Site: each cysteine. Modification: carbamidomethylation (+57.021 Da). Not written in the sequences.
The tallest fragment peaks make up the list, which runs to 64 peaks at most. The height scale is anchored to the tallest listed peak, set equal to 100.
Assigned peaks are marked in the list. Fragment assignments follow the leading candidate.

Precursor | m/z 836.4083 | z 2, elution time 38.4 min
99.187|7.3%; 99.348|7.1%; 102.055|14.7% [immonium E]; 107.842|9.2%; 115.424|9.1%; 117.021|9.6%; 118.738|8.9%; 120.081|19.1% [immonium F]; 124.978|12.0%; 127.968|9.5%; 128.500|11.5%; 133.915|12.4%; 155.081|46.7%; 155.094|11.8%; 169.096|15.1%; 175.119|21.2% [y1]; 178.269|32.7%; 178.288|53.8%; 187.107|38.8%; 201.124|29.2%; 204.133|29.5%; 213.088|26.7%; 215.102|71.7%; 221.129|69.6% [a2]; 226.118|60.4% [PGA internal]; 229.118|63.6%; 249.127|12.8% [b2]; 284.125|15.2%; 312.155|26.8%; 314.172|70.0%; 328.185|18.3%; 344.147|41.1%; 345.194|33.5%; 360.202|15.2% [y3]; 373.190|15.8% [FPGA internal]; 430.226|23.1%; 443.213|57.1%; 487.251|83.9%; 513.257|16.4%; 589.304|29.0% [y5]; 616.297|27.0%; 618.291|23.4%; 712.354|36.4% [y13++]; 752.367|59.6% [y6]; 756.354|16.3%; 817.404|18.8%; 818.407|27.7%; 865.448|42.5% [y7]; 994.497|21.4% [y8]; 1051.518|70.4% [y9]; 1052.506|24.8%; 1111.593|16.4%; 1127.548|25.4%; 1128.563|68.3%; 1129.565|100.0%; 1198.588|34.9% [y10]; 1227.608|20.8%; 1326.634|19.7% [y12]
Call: TFPGAFGELYTQNAR (confident)
PTMs: none
Monoisotopic mass: 1670.8053 Da
Cleavages seen: 10 of 14
Source protein: Glypican-1 (GPC1, P35052)
Residues: 125-139
Stretches of unproven order: T1-F2, G4-A5, T11-Q12, N13-A14

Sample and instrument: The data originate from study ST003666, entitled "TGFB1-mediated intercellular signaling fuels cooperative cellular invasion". Sample source (organism): Homo sapiens. Conditions of this sample: material: conditioned medium; strain: follower subpopulation. Digestion protease: trypsin. Mass spectrometer Thermo Orbitrap Fusion Lumos Tribrid, fragmentation HCD.